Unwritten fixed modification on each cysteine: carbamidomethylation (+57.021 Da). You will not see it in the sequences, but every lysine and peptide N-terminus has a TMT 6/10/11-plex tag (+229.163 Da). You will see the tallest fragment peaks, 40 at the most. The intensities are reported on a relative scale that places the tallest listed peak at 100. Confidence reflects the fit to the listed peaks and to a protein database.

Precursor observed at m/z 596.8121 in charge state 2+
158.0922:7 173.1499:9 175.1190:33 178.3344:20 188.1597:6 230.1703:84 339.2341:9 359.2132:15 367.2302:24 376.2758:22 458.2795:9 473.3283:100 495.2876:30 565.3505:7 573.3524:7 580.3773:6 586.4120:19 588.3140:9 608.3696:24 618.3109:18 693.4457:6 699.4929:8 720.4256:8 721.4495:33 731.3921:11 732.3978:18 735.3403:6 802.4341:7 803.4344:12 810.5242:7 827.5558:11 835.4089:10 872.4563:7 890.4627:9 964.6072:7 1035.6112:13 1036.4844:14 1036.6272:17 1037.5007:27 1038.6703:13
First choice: EVCLASER [0.99]
PTMs: only the fixed ones
Chemical formula: C46[13C]4H86N13[15N]O17S
Precursor mass error: -2.0 ppm
Backbone bonds with an ion: 6 of 7
Source protein: DNA mismatch repair protein Msh6 (MSH6, P52701)
Protein positions: 1335-1342
Organism: Homo sapiens
Annotated peaks: 158.0922 (y1-NH3+), 175.1190 (y1+), 230.1703 (cleaved tag), 359.2132 (b1+), 458.2795 (b2+), 618.3109 (b3+), 731.3921 (b4+), 735.3403 (y6+), 802.4341 (b5+)

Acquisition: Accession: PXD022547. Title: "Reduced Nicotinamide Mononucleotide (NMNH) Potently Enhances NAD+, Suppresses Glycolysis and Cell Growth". The sample was sourced from Homo sapiens. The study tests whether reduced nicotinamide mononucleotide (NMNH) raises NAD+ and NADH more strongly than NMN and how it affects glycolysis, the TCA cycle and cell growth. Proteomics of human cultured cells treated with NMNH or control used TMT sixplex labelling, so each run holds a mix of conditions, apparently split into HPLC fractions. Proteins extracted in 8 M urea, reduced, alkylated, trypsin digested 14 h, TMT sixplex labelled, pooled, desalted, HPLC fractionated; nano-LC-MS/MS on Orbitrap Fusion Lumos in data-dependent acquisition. Experimental condition: material: cultured cells. The enzyme used for digestion was trypsin. Mass spectrometer: Orbitrap Fusion Lumos. Fragmentation method: HCD.